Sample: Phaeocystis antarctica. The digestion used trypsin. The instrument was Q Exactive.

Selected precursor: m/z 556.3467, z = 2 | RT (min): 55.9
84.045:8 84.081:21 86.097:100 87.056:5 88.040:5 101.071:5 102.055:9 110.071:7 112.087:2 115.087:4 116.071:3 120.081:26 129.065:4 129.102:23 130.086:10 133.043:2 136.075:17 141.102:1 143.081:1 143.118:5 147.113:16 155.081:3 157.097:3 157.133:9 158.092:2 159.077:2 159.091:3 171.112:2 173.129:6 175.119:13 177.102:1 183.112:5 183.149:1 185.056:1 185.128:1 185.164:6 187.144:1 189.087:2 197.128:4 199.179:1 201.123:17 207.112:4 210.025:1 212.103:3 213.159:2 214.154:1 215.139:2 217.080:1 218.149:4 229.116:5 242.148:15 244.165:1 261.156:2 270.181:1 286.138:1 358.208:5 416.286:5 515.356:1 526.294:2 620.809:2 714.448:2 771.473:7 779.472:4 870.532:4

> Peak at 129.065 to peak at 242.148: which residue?
Gap: 113.083 | Match: leucine or isoleucine (L/I) | Residue mass: 113.084

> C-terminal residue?
That is lysine (K).

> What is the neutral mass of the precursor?
1110.679 Da. Working: subtract the proton mass 1.00728 from the m/z, then multiply by 2.

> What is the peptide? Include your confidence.
GAIVGGAAVGLVK
Conf.: near certain, 99%

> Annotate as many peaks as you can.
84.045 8 none
84.081 21 imm(K-NH3)
86.097 100 imm(L/I)
87.056 5 none
88.040 5 none
101.071 5 a2
102.055 9 none
110.071 7 none
112.087 2 none
115.087 4 none
116.071 3 none
120.081 26 none
129.065 4 b2
129.102 23 y1-H2O
130.086 10 y1-NH3
133.043 2 none
136.075 17 none
141.102 1 none
143.081 1 none
143.118 5 none
147.113 16 y1
155.081 3 none
157.097 3 none
157.133 9 none
158.092 2 none
159.077 2 none
159.091 3 none
171.112 2 none
173.129 6 none
175.119 13 none
177.102 1 none
183.112 5 none
183.149 1 none
185.056 1 none
185.128 1 none
185.164 6 none
187.144 1 none
189.087 2 none
197.128 4 none
199.179 1 none
201.123 17 none
207.112 4 none
210.025 1 none
212.103 3 none
213.159 2 none
214.154 1 a3
215.139 2 none
217.080 1 none
218.149 4 none
229.116 5 none
242.148 15 b3
244.165 1 none
261.156 2 none
270.181 1 int. IVG
286.138 1 none
358.208 5 none
416.286 5 y4
515.356 1 y5
526.294 2 b7
620.809 2 none
714.448 2 y8
771.473 7 y9
779.472 4 none
870.532 4 y10